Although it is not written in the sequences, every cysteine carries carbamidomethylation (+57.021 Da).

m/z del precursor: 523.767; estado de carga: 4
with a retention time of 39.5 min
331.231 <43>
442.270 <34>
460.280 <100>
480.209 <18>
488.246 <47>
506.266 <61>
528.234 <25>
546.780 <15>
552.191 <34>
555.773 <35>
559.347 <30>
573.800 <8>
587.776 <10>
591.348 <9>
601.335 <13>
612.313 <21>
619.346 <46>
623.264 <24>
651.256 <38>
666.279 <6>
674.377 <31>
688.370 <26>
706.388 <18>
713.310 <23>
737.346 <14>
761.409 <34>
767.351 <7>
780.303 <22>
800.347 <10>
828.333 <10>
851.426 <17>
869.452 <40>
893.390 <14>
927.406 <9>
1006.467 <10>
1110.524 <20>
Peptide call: KFETLSYLPDLSDVELAK and an aluminium ion in place of three protons (+23.958 Da), position not fixed by the fragments, probability 90%
Precursor neutral mass: 2091.039 Da
Annotation:
331.23 y3
442.27 y4-18
460.28 y4
488.25 b4-18
506.27 b4
552.19 internal PD(+23.96)LSD
555.77 y10^2
559.35 y5
601.34 b5-18
612.31 y11^2
619.35 b5
651.26 internal PD(+23.96)LSDV
674.38 y6
688.37 b6-18
706.39 b6
737.35 y13^2
761.41 y7
767.35 b13^2
851.43 b7-18
869.45 b7
1110.52 y10

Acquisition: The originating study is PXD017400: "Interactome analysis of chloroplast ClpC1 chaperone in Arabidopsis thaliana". Species sampled: Arabidopsis thaliana. In vivo substrate trapping of the chloroplast chaperone CLPC1 in Arabidopsis thaliana. Rosette leaf extracts from plants expressing STREPII-tagged CLPC1 wild type or a Walker B trap mutant were affinity purified and analysed by gel-slice LC-MS/MS to find enriched interactors. Sample conditions: material: rosette leaf, StrepTactin affinity eluate. The protein sample was treated with trypsin for digestion. MS/MS acquired on Q Exactive.